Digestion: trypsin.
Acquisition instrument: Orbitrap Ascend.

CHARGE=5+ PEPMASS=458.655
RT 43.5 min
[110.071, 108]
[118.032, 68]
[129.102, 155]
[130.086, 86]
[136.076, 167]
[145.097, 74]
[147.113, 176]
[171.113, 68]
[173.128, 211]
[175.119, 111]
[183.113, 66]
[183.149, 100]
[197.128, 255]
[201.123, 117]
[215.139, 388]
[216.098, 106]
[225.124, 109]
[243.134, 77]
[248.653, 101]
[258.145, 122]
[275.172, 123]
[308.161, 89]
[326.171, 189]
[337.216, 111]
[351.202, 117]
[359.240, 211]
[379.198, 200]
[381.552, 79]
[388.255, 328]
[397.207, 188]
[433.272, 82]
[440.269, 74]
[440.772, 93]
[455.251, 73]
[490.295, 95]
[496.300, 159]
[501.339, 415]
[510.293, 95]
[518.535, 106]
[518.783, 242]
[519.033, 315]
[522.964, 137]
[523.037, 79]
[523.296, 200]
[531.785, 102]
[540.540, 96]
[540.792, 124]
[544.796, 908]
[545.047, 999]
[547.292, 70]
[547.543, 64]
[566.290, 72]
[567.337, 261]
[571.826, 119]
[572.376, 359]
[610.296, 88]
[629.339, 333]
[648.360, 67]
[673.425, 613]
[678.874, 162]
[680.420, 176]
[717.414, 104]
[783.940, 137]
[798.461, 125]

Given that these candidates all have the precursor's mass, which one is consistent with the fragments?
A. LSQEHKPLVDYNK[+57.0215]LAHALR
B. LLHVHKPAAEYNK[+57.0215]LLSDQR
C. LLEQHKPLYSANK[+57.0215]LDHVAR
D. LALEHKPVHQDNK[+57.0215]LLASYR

The answer is A.

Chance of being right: 90%
Labelled peaks: immonium H at 110.07, immonium Y at 136.08, a2+ at 173.13, y1+ at 175.12, b2-H2O+ at 183.11, b2+ at 201.12, y4++ at 248.65, y3+ at 359.24, y9+++ at 381.55, y7++ at 433.27, p-NH3^5 at 455.25, y8++ at 490.30, y4+ at 496.30, y13+++ at 522.96, y13+++ isotope at 523.30, y5+ at 567.34, y9++ at 571.83, y10++ at 629.34, y11++ at 678.87, y6+ at 680.42, y13++ at 783.94